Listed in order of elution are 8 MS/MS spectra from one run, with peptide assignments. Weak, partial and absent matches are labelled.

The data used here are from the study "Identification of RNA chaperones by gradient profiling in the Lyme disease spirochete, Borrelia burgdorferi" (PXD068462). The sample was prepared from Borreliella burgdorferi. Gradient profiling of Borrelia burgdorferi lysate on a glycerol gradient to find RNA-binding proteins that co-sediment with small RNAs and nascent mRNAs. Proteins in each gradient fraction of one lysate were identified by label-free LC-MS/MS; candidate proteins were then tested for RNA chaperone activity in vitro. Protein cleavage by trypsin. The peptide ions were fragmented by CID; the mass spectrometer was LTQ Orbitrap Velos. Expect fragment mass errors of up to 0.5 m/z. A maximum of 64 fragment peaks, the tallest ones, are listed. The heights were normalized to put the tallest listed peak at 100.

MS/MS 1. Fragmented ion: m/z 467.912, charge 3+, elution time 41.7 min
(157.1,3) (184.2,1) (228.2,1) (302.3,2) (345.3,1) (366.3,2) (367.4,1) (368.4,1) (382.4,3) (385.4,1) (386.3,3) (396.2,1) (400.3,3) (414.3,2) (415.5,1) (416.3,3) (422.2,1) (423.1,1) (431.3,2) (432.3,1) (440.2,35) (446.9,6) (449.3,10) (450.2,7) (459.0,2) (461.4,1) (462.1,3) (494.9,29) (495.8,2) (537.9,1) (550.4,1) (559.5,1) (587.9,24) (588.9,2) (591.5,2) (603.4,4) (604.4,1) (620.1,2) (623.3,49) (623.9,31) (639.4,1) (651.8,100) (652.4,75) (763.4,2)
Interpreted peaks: 603.4 y5+; 302.3 y5++; 382.4 y6++ +C(cam); 494.9 y8++ +PK; 587.9 y10++ +GE; 623.3 y11++ +A; 651.8 y12++ +G; 157.1 b2+ +VG; 414.3 b5+ +AGE; 400.3 b8++ +PKC(cam); 462.1 parent-H2O+++; 604.4 y5+ iso1
Sequence: VGAGEPKC(cam)PLM(ox)VK
Assignment confidence: very strong, 99%
Share of listed intensity explained: 52% | Backbone bonds with an ion: 6 of 12 | Protein match: Transthyretin (TTR, O46375) | Position in protein: 23-35 | Residues whose order the peaks leave open: G4-E5, P6-K7, P9-K13

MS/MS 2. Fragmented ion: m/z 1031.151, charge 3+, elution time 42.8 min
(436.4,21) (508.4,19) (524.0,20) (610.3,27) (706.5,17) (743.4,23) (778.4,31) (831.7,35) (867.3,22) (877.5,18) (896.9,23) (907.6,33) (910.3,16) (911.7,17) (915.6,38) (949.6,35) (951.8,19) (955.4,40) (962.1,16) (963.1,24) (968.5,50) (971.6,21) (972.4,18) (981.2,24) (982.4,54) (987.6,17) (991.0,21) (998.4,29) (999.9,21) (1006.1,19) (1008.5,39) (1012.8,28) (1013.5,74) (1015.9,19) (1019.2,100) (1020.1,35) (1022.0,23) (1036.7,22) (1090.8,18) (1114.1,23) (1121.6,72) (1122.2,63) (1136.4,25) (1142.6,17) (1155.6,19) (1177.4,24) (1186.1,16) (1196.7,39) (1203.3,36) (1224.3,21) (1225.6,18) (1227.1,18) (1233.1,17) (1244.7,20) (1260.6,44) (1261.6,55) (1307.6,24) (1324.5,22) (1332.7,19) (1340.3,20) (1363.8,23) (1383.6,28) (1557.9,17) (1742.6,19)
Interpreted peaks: 436.4 y4+; 610.3 y6+ +SS; 867.3 y8+ +EQ; 968.5 y9+ +T; 1742.6 y16+; 915.6 y17++ +S; 1121.6 y21++; 1203.3 y22++ +Y; 1260.6 y23++ +N; 1261.6 b11+; 998.4 b18++; 1177.4 b21++ +QTE; 1307.6 y12-NH3+; 963.1 y18-H2O++; 1244.7 b11-NH3+; 1324.5 y12+ or y24++
Sequence: QKSVENYPTTISSTTENNQTEQSSTSTK with an M+1 precursor
Assignment confidence: strong, 90%
Share of listed intensity explained: 29% | Backbone bonds with an ion: 11 of 27 | Residues whose order the peaks leave open: Q1-E5, P8-I11, S13-N18, T25-K28

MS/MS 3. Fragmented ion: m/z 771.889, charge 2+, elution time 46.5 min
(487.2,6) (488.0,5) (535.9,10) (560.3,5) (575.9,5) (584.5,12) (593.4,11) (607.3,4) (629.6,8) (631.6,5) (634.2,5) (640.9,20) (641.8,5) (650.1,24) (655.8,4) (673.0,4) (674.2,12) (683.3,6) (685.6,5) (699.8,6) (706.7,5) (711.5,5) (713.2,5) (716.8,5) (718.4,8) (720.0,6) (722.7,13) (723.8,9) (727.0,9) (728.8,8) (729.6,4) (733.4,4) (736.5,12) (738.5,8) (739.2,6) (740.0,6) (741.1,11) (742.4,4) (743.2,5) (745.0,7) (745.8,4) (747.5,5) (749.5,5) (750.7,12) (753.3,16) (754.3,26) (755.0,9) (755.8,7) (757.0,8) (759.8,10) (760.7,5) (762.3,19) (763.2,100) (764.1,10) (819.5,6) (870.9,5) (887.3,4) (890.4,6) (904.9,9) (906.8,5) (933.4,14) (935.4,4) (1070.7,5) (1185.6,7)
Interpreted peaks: 560.3 y5+; 718.4 y7+ +SA; 819.5 y8+ +T; 933.4 y9+ +N; 535.9 y10++ +H; 1185.6 y11+ +N(deam); 650.1 y12++ +I; 593.4 b5-NH3+ or y11++; 763.2 parent-H2O++
Sequence: MIIN(deam)HNTSAINASR
Assignment confidence: very strong, 98%
Share of listed intensity explained: 31% | Backbone bonds with an ion: 7 of 13 | Protein match: Flagellar filament 41 kDa core protein (fla, P11089) | Position in protein: 1-14 | Residues whose order the peaks leave open: M1-I2, S8-A9, I10-R14

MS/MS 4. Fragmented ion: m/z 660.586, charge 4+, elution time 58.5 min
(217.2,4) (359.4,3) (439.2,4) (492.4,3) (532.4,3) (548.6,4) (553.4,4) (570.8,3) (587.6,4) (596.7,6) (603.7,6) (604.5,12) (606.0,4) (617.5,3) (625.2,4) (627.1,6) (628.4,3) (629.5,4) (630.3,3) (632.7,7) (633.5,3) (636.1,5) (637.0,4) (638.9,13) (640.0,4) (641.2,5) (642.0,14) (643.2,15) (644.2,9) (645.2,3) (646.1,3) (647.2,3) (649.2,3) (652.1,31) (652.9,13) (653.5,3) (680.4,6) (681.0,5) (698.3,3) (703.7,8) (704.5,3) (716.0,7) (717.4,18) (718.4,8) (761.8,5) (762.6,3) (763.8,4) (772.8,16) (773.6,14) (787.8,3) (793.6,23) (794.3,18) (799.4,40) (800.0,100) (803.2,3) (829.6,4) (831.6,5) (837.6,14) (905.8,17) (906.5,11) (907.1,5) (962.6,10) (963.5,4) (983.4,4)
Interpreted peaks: 532.4 y5+; 717.4 y7+ +NA; 680.4 y13++; 716.0 y14++ +A; 772.8 y15++ +N; 829.6 y16++ +I; 799.4 y23+++; 905.8 b17++; 642.0 b18+++ +I; 718.4 y7+ iso1
Sequence: MIINHNTSAINASRNN(deam)GINAANLSK
Assignment confidence: weak, 50%
Other candidates: MIINHNTSAINASRN(deam)NGINAANLSK (very weak, 15%); MIINHNTSAINASRNNGIN(deam)AANLSK (very weak, 10%); MIINHN(deam)TSAINASRNNGINAANLSK (very weak, 5%); something unlisted (very weak, 20%)
Positional isomers that this scan does not fully resolve.

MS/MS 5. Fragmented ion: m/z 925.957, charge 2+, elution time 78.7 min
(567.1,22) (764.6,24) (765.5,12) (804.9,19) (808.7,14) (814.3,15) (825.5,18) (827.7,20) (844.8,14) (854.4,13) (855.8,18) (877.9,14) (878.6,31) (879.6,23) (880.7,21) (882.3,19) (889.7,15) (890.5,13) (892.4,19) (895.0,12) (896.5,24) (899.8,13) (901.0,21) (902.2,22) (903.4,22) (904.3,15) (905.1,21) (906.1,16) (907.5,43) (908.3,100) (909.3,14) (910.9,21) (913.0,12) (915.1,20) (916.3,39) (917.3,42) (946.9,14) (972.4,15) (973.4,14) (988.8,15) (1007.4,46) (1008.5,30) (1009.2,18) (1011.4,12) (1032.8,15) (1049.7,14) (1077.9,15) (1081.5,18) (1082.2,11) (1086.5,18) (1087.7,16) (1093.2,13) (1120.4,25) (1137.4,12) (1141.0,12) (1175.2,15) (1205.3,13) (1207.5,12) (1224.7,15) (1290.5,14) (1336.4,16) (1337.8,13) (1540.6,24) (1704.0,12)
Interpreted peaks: 878.6 y7+; 1007.4 y8+ +E; 1120.4 y9+ +L; 1207.5 y10+ +S; 1336.4 y11+ +E; 972.4 b9+; 1086.5 b10+ +N; 1540.6 b14+; 825.5 y14++ or b8-H2O+; 916.3 parent-H2O++; 917.3 parent-NH3++; 1008.5 y8+ iso1
Sequence: AESLIESLENPEEVYK with an M+1 precursor
Assignment confidence: very strong, 99%
Share of listed intensity explained: 25% | Backbone bonds with an ion: 7 of 15 | Protein match: DUF1893 domain-containing protein (BB_0429, O51390) | Position in protein: 102-117 | Residues whose order the peaks leave open: A1-I5, P11-V14, Y15-K16

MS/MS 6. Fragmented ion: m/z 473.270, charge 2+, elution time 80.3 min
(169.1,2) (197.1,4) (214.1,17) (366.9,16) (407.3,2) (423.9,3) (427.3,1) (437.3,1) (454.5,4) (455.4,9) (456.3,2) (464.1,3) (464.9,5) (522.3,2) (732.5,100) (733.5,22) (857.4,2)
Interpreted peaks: 407.3 y3+ +FLK; 732.5 y6+ +PLD; 366.9 y6++; 423.9 y7++ +N; 214.1 b2+ +VN; 197.1 b2-NH3+; 733.5 y6+ iso1
Sequence: VNPLDFLK
Assignment confidence: moderate, 65%
Other candidates: something unlisted (very weak, 35%)

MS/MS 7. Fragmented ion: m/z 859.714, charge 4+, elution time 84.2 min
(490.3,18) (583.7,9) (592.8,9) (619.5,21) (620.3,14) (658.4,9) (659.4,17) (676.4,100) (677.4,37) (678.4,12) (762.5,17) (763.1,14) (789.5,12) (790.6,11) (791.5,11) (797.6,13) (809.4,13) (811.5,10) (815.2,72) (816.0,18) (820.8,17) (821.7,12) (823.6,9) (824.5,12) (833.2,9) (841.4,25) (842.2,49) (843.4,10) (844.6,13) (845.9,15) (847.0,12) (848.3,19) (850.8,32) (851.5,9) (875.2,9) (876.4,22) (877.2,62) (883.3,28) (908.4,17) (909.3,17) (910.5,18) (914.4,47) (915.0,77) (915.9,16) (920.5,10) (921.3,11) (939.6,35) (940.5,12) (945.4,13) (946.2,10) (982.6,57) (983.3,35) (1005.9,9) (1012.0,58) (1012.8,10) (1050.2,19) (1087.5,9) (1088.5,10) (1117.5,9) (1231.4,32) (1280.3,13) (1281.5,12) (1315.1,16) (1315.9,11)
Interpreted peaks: 490.3 y4+; 619.5 y5+ +E; 676.4 y6+ +G; 789.5 y7+ +L; 876.4 y8+ +S; 809.4 y16++; 908.4 y18++ +VV; 910.5 b17++; 1087.5 b21++; 1280.3 b25++; 939.6 b28+++ +SLG; 982.6 b29+++ +E; 658.4 y6-H2O+; 851.5 b8-H2O+ or b16-H2O++; 1012.0 b30+++ or y20-H2O++; 677.4 y6+ iso1
Sequence: LKDKGLDVTTLPLEPVVAPSVESAVSLGESNNR with an M+1 precursor
Assignment confidence: moderate, 80%
Other candidates: LKDKGLDVTTLPLEPVVAPSVESAVSLGESNN(deam)R (very weak, 5%); something unlisted (very weak, 15%)
Either deamidation, or the instrument picked a heavier isotope.
Protein match: Lipoprotein, putative (BB_H37, O50692) | Position in protein: 78-110

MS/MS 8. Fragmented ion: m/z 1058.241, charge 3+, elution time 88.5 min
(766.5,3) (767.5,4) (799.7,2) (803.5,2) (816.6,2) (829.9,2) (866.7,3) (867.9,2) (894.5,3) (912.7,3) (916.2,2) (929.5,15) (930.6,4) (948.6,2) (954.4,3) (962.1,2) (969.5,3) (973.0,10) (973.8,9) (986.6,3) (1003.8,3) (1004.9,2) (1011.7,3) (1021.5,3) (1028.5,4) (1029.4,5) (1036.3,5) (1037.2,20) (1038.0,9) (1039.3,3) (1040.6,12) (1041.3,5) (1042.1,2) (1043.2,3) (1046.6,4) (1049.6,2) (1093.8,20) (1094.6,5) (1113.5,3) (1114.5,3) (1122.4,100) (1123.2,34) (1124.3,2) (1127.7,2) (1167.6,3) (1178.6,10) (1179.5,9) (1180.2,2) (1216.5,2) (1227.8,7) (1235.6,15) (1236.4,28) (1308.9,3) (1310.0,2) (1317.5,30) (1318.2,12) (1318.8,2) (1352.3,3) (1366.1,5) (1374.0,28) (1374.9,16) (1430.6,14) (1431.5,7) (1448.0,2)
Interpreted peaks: 894.5 y7+; 973.0 y18++; 1037.2 y19++ +Q; 1093.8 y20++ +L; 1122.4 y21++ +G; 1178.6 y22++ +I; 1235.6 y23++ +N; 1317.5 y24++ +Y; 1374.0 y25++ +I; 1430.6 y26++ +I; 816.6 b8+; 929.5 b9+ +I; 986.6 b10+ +G; 1227.8 b12+ +LQ; 930.6 b9+ iso1
Sequence: AAAVIIYNIGLQNVQAGVVSQPAKDFLESR with an M+1 precursor
Assignment confidence: moderate, 65%
Other candidates: AAAVIIYNIGLQN(deam)VQAGVVSQPAKDFLESR (very weak, 10%); AAAVIIYNIGLQNVQAGVVSQ(deam)PAKDFLESR (very weak, 5%); something unlisted (very weak, 20%)
Either deamidation, or the instrument picked a heavier isotope.